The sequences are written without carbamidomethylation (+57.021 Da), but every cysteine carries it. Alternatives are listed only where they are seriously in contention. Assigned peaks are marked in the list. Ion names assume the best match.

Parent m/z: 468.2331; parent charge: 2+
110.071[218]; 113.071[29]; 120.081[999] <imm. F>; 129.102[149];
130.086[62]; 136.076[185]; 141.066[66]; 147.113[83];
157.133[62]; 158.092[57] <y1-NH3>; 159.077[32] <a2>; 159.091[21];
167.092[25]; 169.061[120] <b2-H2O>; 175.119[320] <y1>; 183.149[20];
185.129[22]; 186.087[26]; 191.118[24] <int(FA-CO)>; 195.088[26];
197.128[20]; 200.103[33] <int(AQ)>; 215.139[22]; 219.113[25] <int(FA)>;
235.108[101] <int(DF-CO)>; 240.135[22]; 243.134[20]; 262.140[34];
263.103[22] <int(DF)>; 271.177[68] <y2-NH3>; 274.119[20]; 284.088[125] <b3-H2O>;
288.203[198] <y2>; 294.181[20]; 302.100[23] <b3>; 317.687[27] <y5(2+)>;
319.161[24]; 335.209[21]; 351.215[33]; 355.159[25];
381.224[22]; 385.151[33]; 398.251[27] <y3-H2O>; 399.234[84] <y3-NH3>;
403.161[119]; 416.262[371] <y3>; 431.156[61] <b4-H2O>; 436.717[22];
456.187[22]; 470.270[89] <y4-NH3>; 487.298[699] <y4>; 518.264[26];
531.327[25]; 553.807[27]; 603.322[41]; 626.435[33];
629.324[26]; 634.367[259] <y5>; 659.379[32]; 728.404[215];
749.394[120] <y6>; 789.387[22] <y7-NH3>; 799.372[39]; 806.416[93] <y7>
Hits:
#1 EGDFAQLR (99%)
Mods: none
Calculated monoisotopic mass: 934.4508 Da
Cleavages seen: 7 of 7
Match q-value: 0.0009
Stretches of unproven order: none

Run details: Proteins were digested with trypsin. Mass spectrometer Orbitrap Exploris 480, fragmentation HCD.